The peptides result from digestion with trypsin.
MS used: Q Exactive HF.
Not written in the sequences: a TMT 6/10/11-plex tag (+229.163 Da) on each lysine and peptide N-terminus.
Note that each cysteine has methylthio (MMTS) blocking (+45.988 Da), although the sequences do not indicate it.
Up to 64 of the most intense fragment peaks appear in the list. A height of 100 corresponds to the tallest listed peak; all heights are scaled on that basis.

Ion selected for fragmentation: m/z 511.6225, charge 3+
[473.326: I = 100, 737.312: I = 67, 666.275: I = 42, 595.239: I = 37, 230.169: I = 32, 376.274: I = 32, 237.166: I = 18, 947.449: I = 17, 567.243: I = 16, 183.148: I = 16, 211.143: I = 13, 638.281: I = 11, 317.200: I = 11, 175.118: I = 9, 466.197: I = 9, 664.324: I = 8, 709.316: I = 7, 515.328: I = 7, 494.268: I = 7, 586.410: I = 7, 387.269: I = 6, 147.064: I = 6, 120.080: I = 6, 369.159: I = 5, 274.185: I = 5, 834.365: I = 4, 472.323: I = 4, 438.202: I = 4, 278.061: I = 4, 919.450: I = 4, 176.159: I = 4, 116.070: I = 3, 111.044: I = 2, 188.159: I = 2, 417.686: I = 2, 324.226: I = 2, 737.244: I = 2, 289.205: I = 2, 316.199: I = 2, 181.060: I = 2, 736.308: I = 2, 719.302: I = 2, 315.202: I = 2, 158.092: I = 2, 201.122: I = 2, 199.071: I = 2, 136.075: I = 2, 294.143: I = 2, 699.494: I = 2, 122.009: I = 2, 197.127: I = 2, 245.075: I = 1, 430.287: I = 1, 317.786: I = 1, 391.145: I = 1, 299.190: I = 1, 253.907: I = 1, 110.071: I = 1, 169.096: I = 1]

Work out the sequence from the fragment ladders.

Converting the precursor at m/z 511.6225 (3+) to neutral mass gives 1531.846 Da.

y ions: C-terminus first, starting mass water plus a proton (19.018):
y1 376.274: +357.256 = K(+229.16)
y2 473.326: +97.052 = P
y3 586.410: +113.084 = L/I
y4 699.494: +113.084 = L/I
From the final y ion to the whole peptide (MH+): 833.36 = a gap of unknown composition

Take a proton (1.007) as the start and read the b series from the N-terminus:
b1 317.200: +316.193 = S with the terminal +229.16
b2 466.197: +148.997 = C(+45.99)
b3 595.239: +129.042 = E
b4 666.275: +71.036 = A
b5 737.312: +71.037 = A
b6 834.365: +97.053 = P
b7 947.449: +113.084 = L/I
From the last b ion to the whole peptide (MH+ - H2O): 567.39 = a gap of unknown composition

Result: SCEAAPLLPK, 1531.851 Da (calculated). The masses do not tell L from I, so that choice is not read from the ladders.

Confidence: near certain
Ion assignments: int AP 169.096, int PL-CO 183.148, int PL 211.143, intact tag 230.169, y2^2 237.166, a1 289.205, b1 317.200, int PLL 324.226, y1 376.274, a2 438.202, b2 466.197, y2 473.326, a3 567.243, y3 586.410, b3 595.239, a4 638.281, b4 666.275, y4 699.494, a5 709.316, b5-H2O 719.302, b5 737.312, b6 834.365, a7 919.450, b7 947.449